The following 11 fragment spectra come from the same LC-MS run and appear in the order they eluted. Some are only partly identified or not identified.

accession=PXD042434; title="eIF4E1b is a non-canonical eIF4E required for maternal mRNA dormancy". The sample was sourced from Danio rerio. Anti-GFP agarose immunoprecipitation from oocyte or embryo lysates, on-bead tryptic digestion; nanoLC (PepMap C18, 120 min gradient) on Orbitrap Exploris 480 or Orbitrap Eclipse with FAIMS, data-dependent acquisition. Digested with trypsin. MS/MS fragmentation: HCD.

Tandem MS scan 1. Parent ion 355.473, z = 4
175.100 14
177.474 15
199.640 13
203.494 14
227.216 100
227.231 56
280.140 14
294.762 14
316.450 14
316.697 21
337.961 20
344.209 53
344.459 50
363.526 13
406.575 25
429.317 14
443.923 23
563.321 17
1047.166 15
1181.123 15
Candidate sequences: no peptide assigned
Observed mass: 1417.863 Da

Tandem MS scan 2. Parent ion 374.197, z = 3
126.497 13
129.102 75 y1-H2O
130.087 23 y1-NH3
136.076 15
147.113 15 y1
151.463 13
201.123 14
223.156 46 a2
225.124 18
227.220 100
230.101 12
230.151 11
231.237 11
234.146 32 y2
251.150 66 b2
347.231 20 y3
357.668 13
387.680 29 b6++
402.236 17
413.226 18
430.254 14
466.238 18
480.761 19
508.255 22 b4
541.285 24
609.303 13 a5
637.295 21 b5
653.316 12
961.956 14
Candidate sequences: {"HLQEEHLSK": "95%"}
Modified residues: none; Protein match: Actin-binding LIM protein 1 isoform X1 (ablim1b, A0AC58GVF0); Location: 719-727; Observed mass: 1119.569 Da

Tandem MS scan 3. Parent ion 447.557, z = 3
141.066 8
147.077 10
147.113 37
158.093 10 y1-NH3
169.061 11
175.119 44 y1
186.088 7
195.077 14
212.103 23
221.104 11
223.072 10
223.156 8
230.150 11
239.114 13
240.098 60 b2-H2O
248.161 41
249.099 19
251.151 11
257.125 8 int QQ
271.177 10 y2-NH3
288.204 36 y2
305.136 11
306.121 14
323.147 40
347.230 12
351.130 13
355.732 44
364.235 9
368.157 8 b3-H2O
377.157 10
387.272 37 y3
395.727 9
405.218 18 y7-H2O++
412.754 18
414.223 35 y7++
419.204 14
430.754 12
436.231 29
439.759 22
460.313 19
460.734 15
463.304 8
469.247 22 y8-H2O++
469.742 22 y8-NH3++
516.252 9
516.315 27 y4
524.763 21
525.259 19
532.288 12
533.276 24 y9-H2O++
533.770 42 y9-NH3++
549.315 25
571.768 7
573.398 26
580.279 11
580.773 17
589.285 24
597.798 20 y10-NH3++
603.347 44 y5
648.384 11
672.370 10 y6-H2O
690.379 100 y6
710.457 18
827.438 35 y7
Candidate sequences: {"EQQQHSSEVLR": "99%"}
Modified residues: none; Protein match: Eukaryotic translation initiation factor 4 gamma 1-like isoform X1 (eif4g1b, A0AC58HE06); Location: 1277-1287; Observed mass: 1339.649 Da
Probably mixed in: ANHIIVTK, 2+, precursor 448.27. Ions: y1 147.113, b2 186.088, y2 248.161, b3 323.147, y3 347.230, b4 436.231, y4 460.313, b5 549.315, y5 573.398, b6 648.384, y6 710.457

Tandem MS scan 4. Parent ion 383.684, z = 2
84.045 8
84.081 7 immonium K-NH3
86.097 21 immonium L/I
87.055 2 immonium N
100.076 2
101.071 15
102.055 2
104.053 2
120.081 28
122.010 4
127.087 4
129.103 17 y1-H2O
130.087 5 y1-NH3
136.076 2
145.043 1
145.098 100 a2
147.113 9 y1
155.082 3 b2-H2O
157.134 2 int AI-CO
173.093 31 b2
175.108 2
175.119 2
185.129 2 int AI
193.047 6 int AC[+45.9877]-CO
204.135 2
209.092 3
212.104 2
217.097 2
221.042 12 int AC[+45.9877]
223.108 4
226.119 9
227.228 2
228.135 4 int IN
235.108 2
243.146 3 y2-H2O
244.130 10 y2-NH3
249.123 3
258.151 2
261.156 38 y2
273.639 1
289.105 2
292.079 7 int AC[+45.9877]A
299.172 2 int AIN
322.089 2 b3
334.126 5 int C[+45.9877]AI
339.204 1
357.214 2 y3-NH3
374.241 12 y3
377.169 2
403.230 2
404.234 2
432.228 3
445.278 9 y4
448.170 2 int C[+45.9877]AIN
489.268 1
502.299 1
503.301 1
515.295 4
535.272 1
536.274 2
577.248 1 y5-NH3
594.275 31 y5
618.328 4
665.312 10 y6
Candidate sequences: {"TAC[+45.9877]AINK": "90%"}
Protein match: Family with sequence similarity 98 member A (fam98a, X1WEE6); Location: 286-292; Observed mass: 765.353 Da

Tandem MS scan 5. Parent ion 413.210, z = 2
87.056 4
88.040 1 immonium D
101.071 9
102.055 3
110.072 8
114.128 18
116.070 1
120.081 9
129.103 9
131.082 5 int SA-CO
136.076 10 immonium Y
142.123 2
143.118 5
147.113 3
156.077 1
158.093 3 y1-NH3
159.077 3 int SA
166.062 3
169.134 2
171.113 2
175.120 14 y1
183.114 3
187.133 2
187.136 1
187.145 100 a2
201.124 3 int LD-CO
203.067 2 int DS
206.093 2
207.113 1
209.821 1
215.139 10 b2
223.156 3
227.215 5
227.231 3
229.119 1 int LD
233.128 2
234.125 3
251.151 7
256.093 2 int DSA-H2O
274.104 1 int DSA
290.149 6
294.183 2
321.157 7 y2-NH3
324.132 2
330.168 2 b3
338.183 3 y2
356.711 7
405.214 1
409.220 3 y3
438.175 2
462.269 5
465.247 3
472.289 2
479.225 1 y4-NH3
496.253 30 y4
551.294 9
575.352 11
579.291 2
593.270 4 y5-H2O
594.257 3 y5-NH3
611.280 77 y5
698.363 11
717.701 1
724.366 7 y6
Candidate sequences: {"TLDSAYR": "95%"}
Modified residues: none; Protein match: Catenin delta-1 isoform X1 (ctnnd1, A0A8M9Q686); Location: 217-223; Observed mass: 824.405 Da

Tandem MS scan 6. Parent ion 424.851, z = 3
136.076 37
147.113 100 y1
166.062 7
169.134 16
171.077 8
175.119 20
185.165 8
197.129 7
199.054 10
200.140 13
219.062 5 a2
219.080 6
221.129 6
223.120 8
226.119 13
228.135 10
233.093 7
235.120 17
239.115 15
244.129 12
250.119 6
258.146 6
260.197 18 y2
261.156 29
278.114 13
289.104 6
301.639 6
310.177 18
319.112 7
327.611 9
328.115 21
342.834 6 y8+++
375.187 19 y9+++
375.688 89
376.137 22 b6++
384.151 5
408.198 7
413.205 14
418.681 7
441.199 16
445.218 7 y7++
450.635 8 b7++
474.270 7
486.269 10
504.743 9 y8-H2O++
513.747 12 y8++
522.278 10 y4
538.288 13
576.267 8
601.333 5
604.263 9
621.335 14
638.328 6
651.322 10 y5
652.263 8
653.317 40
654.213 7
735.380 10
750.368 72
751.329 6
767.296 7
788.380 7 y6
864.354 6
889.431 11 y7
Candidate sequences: {"C[+45.9877]PHTHEC[+45.9877]LLK": "90%"}
Protein match: Uncharacterized protein si:dkey-88l16.3 isoform X1 (si:dkey-88l16.3, A0AC58GLH5); Location: 2879-2888; Observed mass: 1271.531 Da

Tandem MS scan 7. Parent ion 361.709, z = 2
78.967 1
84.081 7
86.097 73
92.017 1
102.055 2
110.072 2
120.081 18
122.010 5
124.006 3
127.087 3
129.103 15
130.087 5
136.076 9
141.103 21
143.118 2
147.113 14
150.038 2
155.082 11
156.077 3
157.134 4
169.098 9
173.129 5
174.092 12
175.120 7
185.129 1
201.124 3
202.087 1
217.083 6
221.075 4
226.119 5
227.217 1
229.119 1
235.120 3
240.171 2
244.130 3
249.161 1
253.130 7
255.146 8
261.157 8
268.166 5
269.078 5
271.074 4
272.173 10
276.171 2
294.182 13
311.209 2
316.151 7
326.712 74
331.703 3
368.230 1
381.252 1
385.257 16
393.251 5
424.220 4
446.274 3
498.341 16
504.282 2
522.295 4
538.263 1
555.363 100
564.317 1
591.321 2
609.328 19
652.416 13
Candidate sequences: unknown
Observed mass: 721.403 Da

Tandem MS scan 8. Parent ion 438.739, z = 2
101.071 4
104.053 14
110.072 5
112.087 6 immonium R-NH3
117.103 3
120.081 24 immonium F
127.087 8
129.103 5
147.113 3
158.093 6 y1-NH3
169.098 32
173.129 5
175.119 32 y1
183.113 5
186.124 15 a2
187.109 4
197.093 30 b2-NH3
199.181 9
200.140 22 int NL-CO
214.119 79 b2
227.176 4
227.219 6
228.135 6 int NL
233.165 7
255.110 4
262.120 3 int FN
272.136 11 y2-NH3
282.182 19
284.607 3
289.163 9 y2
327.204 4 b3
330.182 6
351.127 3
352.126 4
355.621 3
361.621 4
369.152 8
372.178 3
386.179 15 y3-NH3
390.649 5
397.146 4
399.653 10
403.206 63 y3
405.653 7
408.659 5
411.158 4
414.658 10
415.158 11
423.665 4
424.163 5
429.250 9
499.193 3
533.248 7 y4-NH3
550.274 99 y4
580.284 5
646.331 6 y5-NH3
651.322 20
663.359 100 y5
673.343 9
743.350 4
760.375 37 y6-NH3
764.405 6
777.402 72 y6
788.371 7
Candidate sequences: {"VNLFNNR": "95%"}
Modified residues: none; Protein match: Pyrroline-5-carboxylate reductase (pycr1b, F1RDD0); Location: 307-313; Observed mass: 875.463 Da

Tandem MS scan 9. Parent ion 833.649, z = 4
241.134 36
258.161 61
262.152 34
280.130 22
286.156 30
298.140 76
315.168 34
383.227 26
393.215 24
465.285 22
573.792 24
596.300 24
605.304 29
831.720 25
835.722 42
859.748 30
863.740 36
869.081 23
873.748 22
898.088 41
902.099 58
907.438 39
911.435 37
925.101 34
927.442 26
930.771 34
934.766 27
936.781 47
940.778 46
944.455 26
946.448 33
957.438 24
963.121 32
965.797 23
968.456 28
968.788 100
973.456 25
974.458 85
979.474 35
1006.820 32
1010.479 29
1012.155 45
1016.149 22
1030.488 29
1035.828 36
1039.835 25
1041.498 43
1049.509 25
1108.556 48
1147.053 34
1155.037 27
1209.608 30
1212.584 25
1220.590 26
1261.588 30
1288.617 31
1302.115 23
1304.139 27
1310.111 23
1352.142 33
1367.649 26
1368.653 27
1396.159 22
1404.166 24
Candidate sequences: no reliable match
Observed mass: 3330.567 Da

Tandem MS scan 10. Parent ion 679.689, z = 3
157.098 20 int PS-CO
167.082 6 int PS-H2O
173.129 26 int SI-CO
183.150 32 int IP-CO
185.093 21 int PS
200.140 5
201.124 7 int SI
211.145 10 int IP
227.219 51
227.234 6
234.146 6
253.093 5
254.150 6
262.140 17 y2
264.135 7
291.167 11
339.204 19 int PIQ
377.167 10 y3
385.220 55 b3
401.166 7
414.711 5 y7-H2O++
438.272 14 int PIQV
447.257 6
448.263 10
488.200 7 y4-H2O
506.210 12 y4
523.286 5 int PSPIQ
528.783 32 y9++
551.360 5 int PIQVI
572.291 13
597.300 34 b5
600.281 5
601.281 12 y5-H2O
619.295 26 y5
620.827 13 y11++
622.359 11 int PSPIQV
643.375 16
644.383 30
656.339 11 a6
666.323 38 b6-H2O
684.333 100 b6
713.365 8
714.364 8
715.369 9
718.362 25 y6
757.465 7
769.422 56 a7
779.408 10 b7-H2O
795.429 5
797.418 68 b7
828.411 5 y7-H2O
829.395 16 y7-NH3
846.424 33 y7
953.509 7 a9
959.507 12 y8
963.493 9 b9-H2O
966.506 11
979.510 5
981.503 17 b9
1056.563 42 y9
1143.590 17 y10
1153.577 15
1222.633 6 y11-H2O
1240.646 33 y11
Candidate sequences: {"RLDPDSIPSPIQVIEDDK": "99%"}
Modified residues: none; Protein match: Protein transport protein Sec24C isoform X3 (sec24c, A0A8M2B375); Location: 496-513; Observed mass: 2036.045 Da

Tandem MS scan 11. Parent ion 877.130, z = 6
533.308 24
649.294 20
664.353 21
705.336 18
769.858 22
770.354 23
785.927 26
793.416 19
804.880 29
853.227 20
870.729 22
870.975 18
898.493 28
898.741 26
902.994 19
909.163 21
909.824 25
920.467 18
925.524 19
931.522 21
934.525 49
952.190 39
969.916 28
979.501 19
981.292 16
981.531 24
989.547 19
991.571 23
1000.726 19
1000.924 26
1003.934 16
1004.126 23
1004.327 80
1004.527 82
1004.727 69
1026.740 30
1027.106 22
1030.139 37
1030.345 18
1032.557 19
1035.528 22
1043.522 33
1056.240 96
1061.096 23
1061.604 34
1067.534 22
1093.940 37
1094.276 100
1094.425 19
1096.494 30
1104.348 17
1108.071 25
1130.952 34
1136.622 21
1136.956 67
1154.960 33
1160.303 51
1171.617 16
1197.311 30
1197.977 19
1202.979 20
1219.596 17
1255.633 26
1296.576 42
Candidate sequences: no reliable match
Observed mass: 5256.736 Da